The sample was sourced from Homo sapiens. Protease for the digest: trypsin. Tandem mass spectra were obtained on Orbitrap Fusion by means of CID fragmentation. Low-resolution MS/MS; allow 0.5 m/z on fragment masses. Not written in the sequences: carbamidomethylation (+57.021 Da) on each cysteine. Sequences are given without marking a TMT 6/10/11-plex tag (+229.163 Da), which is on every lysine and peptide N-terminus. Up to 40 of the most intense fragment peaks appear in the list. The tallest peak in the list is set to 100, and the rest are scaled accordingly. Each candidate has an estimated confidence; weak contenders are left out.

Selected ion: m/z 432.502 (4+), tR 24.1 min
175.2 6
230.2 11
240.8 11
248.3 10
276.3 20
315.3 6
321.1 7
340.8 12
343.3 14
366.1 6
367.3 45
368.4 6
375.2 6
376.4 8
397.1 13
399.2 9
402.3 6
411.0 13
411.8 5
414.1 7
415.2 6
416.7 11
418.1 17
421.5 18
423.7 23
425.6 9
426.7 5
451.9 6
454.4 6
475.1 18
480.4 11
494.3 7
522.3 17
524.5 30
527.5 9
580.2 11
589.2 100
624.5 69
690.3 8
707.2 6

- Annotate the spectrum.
  m/z 175.2: y1
m/z 240.8: b2++
m/z 276.3: b3++
m/z 367.3: b1
m/z 368.4: b1 iso1
m/z 376.4: b5++
m/z 416.7: y9+++
m/z 454.4: y10+++
m/z 480.4: b2
m/z 589.2: y8++
m/z 624.5: y9++

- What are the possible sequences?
  HIAAEEVSKER (prob. 0.85)

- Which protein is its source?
  Germinal-center associated nuclear protein (MCM3AP, O60318), residues 1132 to 1142.

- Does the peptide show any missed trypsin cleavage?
  Yes, 1: after K9.

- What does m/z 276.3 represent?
  m/z 276.3 represents b3++, namely the first 3 residues (HIA), charge 2+.

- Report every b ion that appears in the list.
  b1, b2, b3 and b5.